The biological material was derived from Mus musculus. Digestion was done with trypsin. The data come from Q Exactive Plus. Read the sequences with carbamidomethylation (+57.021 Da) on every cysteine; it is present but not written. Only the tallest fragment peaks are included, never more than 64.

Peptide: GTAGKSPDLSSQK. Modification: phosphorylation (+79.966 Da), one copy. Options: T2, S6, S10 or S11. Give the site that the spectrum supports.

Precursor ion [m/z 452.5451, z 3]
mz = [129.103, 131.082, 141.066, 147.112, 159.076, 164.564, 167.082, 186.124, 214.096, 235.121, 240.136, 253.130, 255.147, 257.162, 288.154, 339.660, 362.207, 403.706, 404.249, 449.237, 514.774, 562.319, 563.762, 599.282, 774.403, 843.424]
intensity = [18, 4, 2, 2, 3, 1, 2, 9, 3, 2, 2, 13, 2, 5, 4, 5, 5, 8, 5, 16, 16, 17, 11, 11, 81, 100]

Site: S6. Peptide: GTAGKS[+79.9663]PDLSSQK. Take b2 at 159.076, y10++ at 563.762 and y11++ at 599.282: this evidence fits S6 and not T2. Evidence: y4 at 449.237, y5 at 562.319 and y7 at 774.403. Fits S6. Does not fit S10. A modification at S6 accounts for y4 at 449.237, y5 at 562.319 and y7 at 774.403, whereas one at S11 does not.

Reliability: 99%
Interpreted peaks: 129.103 = y1-H2O | 131.082 = a2 | 141.066 = b2-H2O | 147.112 = y1 | 159.076 = b2 | 186.124 = internal-GK | 257.162 = y2-H2O | 288.154 = internal-LSS | 362.207 = y3 | 449.237 = y4 | 514.774 = y10-H3PO4++ | 562.319 = y5 | 563.762 = y10++ | 599.282 = y11++ | 774.403 = y7 | 843.424 = y8-H3PO4